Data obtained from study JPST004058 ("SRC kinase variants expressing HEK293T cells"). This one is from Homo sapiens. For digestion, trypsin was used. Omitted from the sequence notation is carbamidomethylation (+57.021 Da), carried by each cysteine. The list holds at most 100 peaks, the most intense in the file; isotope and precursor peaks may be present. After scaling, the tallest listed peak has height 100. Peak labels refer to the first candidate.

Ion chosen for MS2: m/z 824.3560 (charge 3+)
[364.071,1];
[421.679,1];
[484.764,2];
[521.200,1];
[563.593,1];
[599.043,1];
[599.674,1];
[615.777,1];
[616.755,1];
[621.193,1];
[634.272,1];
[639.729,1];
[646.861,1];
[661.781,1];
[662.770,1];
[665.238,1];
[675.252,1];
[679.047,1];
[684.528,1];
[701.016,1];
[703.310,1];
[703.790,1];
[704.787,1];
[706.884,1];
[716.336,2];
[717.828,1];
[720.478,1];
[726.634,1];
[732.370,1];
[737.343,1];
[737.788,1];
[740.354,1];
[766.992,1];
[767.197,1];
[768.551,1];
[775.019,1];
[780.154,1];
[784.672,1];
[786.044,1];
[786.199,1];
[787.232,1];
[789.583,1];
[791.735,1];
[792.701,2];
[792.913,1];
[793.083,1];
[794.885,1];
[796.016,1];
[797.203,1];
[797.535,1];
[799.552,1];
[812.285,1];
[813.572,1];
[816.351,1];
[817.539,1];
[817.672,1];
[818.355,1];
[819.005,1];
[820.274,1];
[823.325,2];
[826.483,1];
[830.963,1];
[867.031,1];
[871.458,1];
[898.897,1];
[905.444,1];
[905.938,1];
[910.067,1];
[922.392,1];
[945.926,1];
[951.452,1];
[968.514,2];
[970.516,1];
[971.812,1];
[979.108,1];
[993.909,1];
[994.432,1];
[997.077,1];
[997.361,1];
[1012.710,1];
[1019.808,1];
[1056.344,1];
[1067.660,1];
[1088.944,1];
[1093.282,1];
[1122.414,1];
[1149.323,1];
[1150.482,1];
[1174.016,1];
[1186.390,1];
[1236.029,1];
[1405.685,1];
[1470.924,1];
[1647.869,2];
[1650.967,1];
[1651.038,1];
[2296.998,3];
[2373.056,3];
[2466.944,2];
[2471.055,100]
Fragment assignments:
484.76 y9 2+
661.78 b12 2+
716.34 y13 2+
818.36 precursor-H2O 3+
871.46 y8
968.51 y9
1236.03 precursor 2+
2471.06 precursor
Top candidate: SS[Phospho]PVNNHHSPGQT[Phospho]PTLGQPEAR
Est. probability: 25%
Next best: SSPVNNHHS[Phospho]PGQT[Phospho]PTLGQPEAR (25%); S[Phospho]SPVNNHHSPGQT[Phospho]PTLGQPEAR (5%)
Observed mass: 2470.046 Da